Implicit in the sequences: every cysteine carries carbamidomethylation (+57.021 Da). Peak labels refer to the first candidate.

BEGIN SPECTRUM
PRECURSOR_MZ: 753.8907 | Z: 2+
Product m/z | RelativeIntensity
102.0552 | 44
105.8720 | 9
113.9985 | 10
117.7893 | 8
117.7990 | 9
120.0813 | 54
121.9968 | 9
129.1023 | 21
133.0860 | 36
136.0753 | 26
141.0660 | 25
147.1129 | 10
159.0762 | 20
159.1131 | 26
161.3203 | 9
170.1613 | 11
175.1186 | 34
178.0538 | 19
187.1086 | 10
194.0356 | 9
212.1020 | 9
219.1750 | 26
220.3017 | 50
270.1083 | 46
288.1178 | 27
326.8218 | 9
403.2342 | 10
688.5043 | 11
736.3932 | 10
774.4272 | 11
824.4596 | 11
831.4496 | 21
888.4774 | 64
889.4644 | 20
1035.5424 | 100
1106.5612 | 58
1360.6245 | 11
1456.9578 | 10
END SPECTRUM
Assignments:
m/z 102.0552: imm E
m/z 120.0813: imm F
m/z 141.0660: b2-H2O
m/z 159.0762: b2
m/z 175.1186: y1
m/z 270.1083: b3-H2O
m/z 288.1178: b3
m/z 774.4272: y6
m/z 831.4496: y7
m/z 888.4774: y8
m/z 1035.5424: y9
Peptide call: GTELAFGGVNLCLR
Match confidence: 99%
Could also be: none
Calculated monoisotopic mass: 1505.7660 Da; Error: +0.5 ppm; Bond coverage: 7 of 13; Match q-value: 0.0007; Residues the ladder does not order: G1-T2, L4-A5, V9-L13

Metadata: The protease used was trypsin. Run on Orbitrap Fusion. Processing: isotope clusters collapsed and converted to charge 1; other peaks left as measured.